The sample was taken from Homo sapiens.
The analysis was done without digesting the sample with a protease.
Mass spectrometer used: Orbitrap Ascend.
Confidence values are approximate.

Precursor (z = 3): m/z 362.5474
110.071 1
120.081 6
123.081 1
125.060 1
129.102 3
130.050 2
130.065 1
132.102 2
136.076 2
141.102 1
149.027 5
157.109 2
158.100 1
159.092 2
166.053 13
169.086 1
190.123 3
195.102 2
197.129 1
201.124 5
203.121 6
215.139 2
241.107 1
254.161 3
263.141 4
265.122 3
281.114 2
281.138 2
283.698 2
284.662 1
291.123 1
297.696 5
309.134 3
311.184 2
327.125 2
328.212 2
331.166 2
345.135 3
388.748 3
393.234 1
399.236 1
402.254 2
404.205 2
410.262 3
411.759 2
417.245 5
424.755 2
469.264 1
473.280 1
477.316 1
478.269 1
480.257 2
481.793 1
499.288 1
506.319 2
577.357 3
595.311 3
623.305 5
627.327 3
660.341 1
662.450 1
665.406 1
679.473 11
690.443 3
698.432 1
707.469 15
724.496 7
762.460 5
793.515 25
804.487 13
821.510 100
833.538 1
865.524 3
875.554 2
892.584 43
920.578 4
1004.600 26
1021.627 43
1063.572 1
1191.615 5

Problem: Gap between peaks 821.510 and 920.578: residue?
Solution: The observed gap, 99.068, agrees with the residue mass of valine (V), 99.068.

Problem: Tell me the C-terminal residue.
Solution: M = methionine.

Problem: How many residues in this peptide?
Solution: 9 residues long.

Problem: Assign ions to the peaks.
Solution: 166.053 = y1 +M[+15.9949], 265.122 = y2 +V, 254.161 = b2 +RP, 410.262 = b3 +R, 297.696 = b5 2+ +LA, 707.469 = b6 +L, 821.510 = b7 +N, 920.578 = b8 +V, 201.124 = y2-CH4SO, 499.288 = y5-CH4SO, 865.524 = y8-CH4SO, 393.234 = b3-NH3, 506.319 = b4-NH3, 577.357 = b5-NH3, 690.443 = b6-NH3, 804.487 = b7-NH3, 402.254 = b7-H2O 2+, 679.473 = a6, 793.515 = a7, 892.584 = a8, 665.406 = int(PRLALN)

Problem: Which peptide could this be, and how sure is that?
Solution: RPRLALNVM[+15.9949] - very high

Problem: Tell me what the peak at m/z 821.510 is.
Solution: Assignment for m/z 821.510: b7, i.e. the first 7 residues (RPRLALN), charge 1+.

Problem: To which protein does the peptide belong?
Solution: Lipid scramblase CLPTM1L (CLPTM1L, Q96KA5), residues 171 to 179.

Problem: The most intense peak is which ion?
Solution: m/z 821.510 is b7: the first 7 residues (RPRLALN), charge 1+.

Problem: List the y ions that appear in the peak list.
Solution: y1 and y2.